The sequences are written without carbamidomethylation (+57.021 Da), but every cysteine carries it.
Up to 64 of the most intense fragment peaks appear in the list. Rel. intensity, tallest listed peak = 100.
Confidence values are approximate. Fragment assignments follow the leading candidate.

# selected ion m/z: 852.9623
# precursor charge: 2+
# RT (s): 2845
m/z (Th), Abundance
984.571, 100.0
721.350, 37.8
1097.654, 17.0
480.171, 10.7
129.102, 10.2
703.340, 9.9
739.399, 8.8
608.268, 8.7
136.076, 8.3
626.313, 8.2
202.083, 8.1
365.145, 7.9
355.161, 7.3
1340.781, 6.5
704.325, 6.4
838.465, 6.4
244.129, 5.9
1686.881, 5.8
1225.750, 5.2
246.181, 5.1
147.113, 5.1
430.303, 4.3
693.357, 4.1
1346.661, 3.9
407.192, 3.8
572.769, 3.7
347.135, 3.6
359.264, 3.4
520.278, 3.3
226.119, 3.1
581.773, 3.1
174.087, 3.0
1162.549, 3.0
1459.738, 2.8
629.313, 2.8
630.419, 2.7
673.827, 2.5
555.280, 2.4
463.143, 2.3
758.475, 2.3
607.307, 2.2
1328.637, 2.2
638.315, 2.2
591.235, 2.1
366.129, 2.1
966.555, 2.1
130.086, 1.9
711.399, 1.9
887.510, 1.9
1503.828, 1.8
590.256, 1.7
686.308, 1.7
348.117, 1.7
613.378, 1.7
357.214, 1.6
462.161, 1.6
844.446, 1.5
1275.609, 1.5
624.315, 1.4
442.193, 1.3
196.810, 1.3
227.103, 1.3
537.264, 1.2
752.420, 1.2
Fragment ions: y1 at 147.11, y2 at 246.18, y3 at 359.26, y4 at 430.30, y6 at 630.42, y7 at 758.48, y8 at 887.51, y9 at 984.57, y10 at 1097.65, y11 at 1225.75, y11^2 at 613.38, y12 at 1340.78, y13 at 1503.83, y13^2 at 752.42, b2 at 202.08, b3 at 365.15, b4 at 480.17, b5 at 608.27, b6 at 721.35, b10 at 1162.55, b10^2 at 581.77, b11 at 1275.61, b11^2 at 638.32, b12 at 1346.66, b12^2 at 673.83, b13 at 1459.74, y1-H2O at 129.10, y1-NH3 at 130.09, y9-H2O at 966.56, b3-H2O at 347.14, b3-NH3 at 348.12, b4-H2O at 462.16, b4-NH3 at 463.14, b5-H2O at 590.26, b5-NH3 at 591.24, b6-H2O at 703.34, b6-NH3 at 704.33, b10-H2O^2 at 572.77, b11-H2O^2 at 629.31, b12-H2O at 1328.64, a2 at 174.09, a6 at 693.36, parent-NH3^2 at 844.45, internal PE at 227.10, internal DK at 244.13, internal PEQ at 355.16, internal DKI at 357.21, internal SYD at 366.13, internal YDK at 407.19, internal PEQS at 442.19, internal YDKI at 520.28, internal PEQSL at 555.28, internal PEQSLA at 626.31, immonium Y at 136.08
Candidates:
* NSYDKIPEQSLALVK, 99%
Formula: C76H125N19O25 | Monoisotopic mass: 1703.9094 Da | Precursor mass error: +0.4 ppm | Backbone bonds with an ion: 13 of 14 | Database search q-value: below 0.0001 | Protein match: Importin N-terminal domain-containing protein (SMACR_02551, A0A8S8ZGY0) | Location: 86-100 | Organism: Sordaria macrospora | Order not shown by the fragments: N1-S2

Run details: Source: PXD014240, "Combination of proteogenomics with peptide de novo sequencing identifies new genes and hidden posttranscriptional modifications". Source organism: Sordaria macrospora. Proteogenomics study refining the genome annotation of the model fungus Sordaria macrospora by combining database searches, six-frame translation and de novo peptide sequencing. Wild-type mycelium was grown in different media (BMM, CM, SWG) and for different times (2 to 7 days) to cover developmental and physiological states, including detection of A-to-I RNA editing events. The sample: strain: R19027 (wild type); genotype: wild type; genome: PRJNA391581; material: mycelium; time: 7 days; medium: BMM liquid medium; method: trypsin digestion, pH 8. Proteins were proteolysed with trypsin.